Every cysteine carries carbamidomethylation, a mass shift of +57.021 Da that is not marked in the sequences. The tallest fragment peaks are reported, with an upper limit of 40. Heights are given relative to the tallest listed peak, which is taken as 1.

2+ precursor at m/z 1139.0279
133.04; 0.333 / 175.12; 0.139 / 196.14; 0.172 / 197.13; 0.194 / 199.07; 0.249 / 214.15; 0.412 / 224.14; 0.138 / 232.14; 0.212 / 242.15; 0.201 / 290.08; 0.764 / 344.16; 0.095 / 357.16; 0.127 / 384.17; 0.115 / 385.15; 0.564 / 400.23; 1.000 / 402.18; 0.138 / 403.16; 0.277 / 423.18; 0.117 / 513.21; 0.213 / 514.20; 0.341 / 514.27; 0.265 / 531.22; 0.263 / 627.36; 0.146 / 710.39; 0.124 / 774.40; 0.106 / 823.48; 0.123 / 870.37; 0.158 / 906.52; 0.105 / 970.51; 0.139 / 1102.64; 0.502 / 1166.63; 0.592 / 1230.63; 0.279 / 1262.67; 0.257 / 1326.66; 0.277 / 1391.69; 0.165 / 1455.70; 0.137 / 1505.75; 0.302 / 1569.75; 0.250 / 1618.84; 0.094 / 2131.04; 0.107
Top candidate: QICEINECPVM(+15.99)LM(+15.99)LNPAGR, probability 99%
Modifications: oxidation on M11 and oxidation on M13
Chemical formula: C93H157N27O31S4
Matched intensity: 80%
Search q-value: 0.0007
Protein's organism: Spodoptera frugiperda
Peak assignments: 133.04 imm. C(cam), 175.12 y1, 197.13 int(PV), 214.15 a2, 224.14 b2-H2O, 232.14 y2, 242.15 b2, 290.08 int(CE), 344.16 int(PVM(+15.99)), 357.16 int(CPV), 384.17 b3-H2O, 385.15 b3-NH3, 400.23 y4, 402.18 b3, 403.16 int(ICE), 513.21 b4-H2O, 514.20 b4-NH3, 514.27 y5, 531.22 b4, 627.36 y6, 710.39 y7-CH4SO, 774.40 y7, 823.48 y8-CH4SO, 870.37 b7-NH3, 970.51 y9-CH4SO, 1166.63 y11-CH4SO, 1230.63 y11, 1326.66 y12-CH4SO, 1455.70 y13-CH4SO, 1569.75 y14-CH4SO

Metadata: The study covers Spodoptera frugiperda and Trichoplusia ni. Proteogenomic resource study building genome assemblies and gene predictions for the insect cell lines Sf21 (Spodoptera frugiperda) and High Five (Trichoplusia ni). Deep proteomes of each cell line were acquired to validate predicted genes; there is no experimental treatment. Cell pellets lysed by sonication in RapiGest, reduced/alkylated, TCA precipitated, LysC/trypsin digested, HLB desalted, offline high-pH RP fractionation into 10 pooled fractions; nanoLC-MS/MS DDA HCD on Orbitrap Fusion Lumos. The sample: strain: Sf21; material: cells; extract: tryptic peptides, high pH reversed-phase prefractionated; method: MaxQuant Andromeda peak list, HCD FTMS. enzyme=trypsin. Note that fragments of known charge are reported as if singly charged.